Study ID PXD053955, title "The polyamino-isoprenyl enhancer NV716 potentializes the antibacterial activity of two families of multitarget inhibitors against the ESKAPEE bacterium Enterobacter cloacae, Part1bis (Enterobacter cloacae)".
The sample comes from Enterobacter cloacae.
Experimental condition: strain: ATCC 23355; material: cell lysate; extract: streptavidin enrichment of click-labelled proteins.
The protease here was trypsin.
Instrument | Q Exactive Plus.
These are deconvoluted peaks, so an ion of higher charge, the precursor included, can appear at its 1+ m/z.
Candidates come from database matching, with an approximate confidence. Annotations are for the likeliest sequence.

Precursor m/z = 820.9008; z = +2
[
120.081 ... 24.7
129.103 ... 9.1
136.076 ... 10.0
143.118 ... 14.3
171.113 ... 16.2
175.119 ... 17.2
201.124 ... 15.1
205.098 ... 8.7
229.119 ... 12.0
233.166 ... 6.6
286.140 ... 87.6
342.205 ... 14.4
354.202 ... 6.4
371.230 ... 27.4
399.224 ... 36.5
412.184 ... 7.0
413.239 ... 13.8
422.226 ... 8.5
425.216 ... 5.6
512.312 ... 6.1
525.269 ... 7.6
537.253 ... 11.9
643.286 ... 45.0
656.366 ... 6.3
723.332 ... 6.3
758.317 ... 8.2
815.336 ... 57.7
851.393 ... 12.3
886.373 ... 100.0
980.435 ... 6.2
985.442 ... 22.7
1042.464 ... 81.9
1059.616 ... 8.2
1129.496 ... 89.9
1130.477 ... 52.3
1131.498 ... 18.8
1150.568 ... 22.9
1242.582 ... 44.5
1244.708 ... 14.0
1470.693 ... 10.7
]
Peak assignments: 175.119 -> y1 +R; 425.216 -> y3 +SY; 643.286 -> y5 +SM; 758.317 -> y6 +D; 815.336 -> y7 +G; 886.373 -> y8 +A; 985.442 -> y9 +V; 1042.464 -> y10 +G; 1129.496 -> y11 +S; 1242.582 -> y12 +L; 1470.693 -> y14 +DL; 171.113 -> b2 +AV; 286.140 -> b3 +D; 399.224 -> b4 +L; 512.312 -> b5 +L; 656.366 -> b7 +SG; 143.118 -> a2; 371.230 -> a4; 201.124 -> internal-LS; 229.119 -> internal-DL; 342.205 -> internal-DLL; 136.076 -> imm Y
Matches:
- AVDLLSGVAGDSMSYR - 99%
PTMs: none
Calculated mass: 1639.7876 Da
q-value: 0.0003